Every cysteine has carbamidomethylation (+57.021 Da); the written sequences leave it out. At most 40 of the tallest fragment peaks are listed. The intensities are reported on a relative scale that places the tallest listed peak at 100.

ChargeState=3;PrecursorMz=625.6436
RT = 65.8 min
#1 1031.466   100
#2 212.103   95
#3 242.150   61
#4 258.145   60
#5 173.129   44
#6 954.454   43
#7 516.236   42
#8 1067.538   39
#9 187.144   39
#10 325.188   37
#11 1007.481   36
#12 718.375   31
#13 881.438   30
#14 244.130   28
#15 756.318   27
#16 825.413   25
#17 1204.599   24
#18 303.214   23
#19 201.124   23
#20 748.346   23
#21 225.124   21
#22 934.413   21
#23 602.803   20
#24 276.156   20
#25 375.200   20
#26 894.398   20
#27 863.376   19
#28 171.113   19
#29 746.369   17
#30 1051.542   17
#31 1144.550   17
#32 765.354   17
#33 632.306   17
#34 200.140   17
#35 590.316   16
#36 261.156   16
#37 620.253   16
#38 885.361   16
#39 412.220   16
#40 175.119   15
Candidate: PNIYSGVLPADKNDDEK
Probability: 99%
Modified residues: none
Formula: C81H127N21O30
Calculated monoisotopic mass: 1873.9058 Da
Intensity explained: 43%
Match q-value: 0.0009
Residues the ladder does not order: P1-N2, Y4-G6, N13-D15, E16-K17
What each peak is: y2 276.156, y5 620.253, y6 748.346, y7 863.376, y8 934.413, y9 1031.466, y9++ 516.236, y10 1144.550, b2 212.103, b3 325.188, b6 632.306, y2-H2O 258.145, int(SGV) 244.130, int(PADK) 412.220

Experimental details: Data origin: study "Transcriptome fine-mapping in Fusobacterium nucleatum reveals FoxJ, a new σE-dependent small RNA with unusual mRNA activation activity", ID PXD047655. This sample is of Fusobacterium nucleatum subsp. nucleatum ATCC 23726 origin. Conditions of this sample: strain: ATCC 23726; material: cells; genome: NZ_CP028109.1. Protease: trypsin. Acquisition: HCD on Orbitrap Fusion.